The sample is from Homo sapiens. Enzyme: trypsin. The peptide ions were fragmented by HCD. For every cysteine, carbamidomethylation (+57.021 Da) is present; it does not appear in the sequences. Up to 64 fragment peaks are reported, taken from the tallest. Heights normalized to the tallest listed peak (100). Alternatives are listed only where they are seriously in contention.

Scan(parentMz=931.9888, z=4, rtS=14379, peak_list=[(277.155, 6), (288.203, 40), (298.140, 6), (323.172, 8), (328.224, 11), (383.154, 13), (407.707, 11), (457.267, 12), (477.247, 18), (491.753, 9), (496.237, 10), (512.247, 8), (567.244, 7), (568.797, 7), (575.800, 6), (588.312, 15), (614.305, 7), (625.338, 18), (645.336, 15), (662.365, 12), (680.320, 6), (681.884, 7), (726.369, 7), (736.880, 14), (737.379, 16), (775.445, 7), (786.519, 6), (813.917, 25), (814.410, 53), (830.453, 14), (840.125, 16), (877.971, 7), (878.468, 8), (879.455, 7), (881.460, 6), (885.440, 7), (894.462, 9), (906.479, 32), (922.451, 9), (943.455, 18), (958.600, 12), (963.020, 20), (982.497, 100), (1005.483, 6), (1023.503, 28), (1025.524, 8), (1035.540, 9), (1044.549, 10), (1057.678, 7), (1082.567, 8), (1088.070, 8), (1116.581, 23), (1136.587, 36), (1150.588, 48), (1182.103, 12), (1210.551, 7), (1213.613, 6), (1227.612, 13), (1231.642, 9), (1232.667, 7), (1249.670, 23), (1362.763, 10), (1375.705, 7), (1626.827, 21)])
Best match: TLLEGPDPAELLLMGSYLGKPGPPQPAPAPEGQDLR
ID confidence: 0.99
Competing matches: nothing close
Mods: none | Monoisotopic mass: 3723.9182 Da | Error: +2.1 ppm | Intensity explained: 71% | Source protein: Nuclear envelope pore membrane protein POM 121C (POM121C, A8CG34) | Position in protein: 111-146 | Measured neutral mass: 3723.926 Da | Order not fixed by the main ion series: T1-L3, G5-D7, P8-A9, P21-G22, P24-Q25, P26-A27, P30-E31, G32-D34, L35-R36
Identified fragments: y2 (288.203), y5 (588.312), y7 (814.410), y7++ (407.707), y8 (885.440), y9 (982.497), y9++ (491.753), y11 (1150.588), y11++ (575.800), y13 (1375.705), y14++ (736.880), y16 (1626.827), y16++ (813.917), y17++ (877.971), y18++ (906.479), y19++ (963.020), y20++ (1044.549), y21++ (1088.070), y22++ (1116.581), y23++ (1182.103), b3 (328.224), b4 (457.267), b7 (726.369), b9 (894.462), b10 (1023.503), b11 (1136.587), b12 (1249.670), b13 (1362.763), b10-H2O (1005.483), int YL (277.155), int PAE (298.140), int PPQ (323.172), int PGPPQ (477.247), y14++ isotope (737.379), y17++ isotope (878.468)